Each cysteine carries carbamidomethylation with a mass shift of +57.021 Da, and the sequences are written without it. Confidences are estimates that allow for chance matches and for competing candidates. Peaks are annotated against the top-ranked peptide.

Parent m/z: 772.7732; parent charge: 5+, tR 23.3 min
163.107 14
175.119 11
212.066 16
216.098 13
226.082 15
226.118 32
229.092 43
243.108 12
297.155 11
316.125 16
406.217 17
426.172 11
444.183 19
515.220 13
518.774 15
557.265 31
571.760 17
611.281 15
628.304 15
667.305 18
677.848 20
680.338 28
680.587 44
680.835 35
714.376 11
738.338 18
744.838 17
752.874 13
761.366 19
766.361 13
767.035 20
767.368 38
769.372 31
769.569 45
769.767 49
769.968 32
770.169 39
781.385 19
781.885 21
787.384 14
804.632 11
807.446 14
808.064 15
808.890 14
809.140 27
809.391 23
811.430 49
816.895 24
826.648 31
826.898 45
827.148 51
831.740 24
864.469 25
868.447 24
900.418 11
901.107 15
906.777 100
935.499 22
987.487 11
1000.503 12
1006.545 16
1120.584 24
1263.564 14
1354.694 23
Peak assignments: 175.119 [y1 +R]; 807.446 [y7]; 864.469 [y8 +G]; 935.499 [y9 +A]; 1006.545 [y10 +A]; 1120.584 [y11 +N]; 1354.694 [y13 +PH]; 677.848 [y13++]; 808.064 [y24+++]; 831.740 [y25+++ +A]; 906.777 [y27+++ +PQ]; 987.487 [y29+++ +NQ]; 229.092 [b2 +NN]; 316.125 [b3 +S]; 444.183 [b4 +Q]; 557.265 [b5 +I]; 628.304 [b6 +A]; 900.418 [b9 +SGQ]; 826.898 [y16-H2O++]; 212.066 [b2-NH3]; 426.172 [b4-H2O]; 611.281 [b6-NH3]; 769.372 [p-NH3^5]; 216.098 [ASG internal]; 226.118 [AGP internal]; 297.155 [PQA internal]; 769.569 [p-NH3^5 isotope]; 769.767 [p-NH3^5 2nd isotope]; 769.968 [p-NH3^5 3rd isotope]
Leading candidate: NNSQIASGQNQPQAAAGSHQLSMGQPHNAAGPSPHTLR, strong, 90%
Mods: none; Share of listed intensity explained: 49%; Cleavages seen: 16 of 37; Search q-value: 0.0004; Stretches of unproven order: S7-Q9, N10-Q11, P12-Q13, A15-Q25, P26-H27, P32-L37

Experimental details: The digesting enzyme was trypsin. The experiment used HCD for fragmentation.